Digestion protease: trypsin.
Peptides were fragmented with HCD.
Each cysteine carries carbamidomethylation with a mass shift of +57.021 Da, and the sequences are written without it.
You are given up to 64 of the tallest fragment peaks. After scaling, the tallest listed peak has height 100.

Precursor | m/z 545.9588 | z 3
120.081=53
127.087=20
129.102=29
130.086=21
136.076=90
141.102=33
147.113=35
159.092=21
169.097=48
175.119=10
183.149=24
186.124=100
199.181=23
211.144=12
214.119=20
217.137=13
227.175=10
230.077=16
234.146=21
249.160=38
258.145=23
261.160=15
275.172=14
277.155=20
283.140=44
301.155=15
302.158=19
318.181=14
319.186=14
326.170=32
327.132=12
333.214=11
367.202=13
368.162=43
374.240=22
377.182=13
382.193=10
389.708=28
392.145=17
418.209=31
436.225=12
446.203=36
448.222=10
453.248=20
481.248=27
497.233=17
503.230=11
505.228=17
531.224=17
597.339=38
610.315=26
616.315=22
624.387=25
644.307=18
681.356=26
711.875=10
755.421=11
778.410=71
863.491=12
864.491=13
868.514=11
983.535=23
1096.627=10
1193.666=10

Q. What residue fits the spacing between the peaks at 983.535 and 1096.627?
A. The gap amounts to 113.092; the matching residue is leucine or isoleucine (L/I) at residue mass 113.084.

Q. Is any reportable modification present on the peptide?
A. No modifications to list.

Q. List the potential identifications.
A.
- NVDNPLDLMHLVQK (99%)

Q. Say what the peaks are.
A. 186.124: a2, 597.339: y10++, 147.113: y1, 326.170: internal-PLD, 129.102: y1-H2O, 681.356: b12++, 624.387: y5, 258.145: y2-NH3, 983.535: y8, 374.240: y3, 130.086: y1-NH3, 214.119: b2, 301.155: a3, 275.172: y2, 327.132: internal-DNP, 868.514: y7, 755.421: y6, 1096.627: y9, 382.193: internal-LMH, 711.875: y12++, 1193.666: y10

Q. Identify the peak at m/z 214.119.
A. The ion b2 gives the peak at m/z 214.119; it corresponds to the first 2 residues (NV), charge 1+.

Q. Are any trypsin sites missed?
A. Count: 0.